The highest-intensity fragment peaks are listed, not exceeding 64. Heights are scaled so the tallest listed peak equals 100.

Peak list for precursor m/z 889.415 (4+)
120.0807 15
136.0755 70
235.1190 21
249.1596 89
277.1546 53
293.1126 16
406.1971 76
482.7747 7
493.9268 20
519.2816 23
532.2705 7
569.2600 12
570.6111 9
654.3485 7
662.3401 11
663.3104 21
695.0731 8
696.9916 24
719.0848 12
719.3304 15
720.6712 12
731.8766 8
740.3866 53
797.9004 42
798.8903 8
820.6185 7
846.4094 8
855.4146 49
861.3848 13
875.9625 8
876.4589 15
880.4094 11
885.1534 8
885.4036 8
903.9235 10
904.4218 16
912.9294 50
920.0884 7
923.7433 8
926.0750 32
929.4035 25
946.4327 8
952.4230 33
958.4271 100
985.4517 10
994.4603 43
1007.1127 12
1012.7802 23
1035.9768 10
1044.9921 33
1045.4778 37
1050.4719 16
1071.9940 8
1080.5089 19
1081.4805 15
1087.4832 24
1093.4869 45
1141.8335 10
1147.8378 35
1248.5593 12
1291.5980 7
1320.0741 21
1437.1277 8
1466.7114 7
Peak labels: imm F (120.0807), imm Y (136.0755), int(PH) (235.1190), a2 (249.1596), b2 (277.1546), int(YE) (293.1126), b3 (406.1971), y8^2 (482.7747), y13^3 (493.9268), b4 (519.2816), y14^3 (532.2705), int(YELY) (569.2600), y15^3 (570.6111), y11^2 (662.3401), y17^3 (663.3104), y18^3 (696.9916), y19^3 (720.6712), y13-NH3^2 (731.8766), y13^2 (740.3866), y14^2 (797.9004), y15-H2O^2 (846.4094), y15^2 (855.4146), y23^3 (861.3848), y24^3 (880.4094), parent-NH3^4 (885.1534), parent-NH3^4+i (885.4036), y16-H2O^2 (903.9235), y16-NH3^2 (904.4218), y16^2 (912.9294), y25^3 (926.0750), y26^3 (958.4271), y17-H2O^2 (985.4517), y17^2 (994.4603), y27^3 (1012.7802), y18-H2O^2 (1035.9768), y18^2 (1044.9921), y19-NH3^2 (1071.9940), y19^2 (1080.5089), y29^3 (1093.4869), y23^2 (1291.5980), b13 (1466.7114)
Top candidate: IYELYPHGSTSFATYDDDGVTEEYRTGRGVR
Assignment confidence: 0.99
Theoretical neutral mass: 3553.6386 Da
Intensity explained: 76%
Bond coverage: 16 of 30
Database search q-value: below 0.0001
Protein match: Glycoside hydrolase family 31 (Amuc_1008, B2UQU9)
Protein positions: 692-722

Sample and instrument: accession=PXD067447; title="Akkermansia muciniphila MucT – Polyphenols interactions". organism=Akkermansia muciniphila ATCC BAA-835. Experimental condition: strain: MucT (ATCC BAA-835); material: cells; medium: basal medium; treatment: vehicle control; time: 12 h. The peptides come from proteins digested with trypsin. Instrument and fragmentation method: Orbitrap Exploris 480, HCD.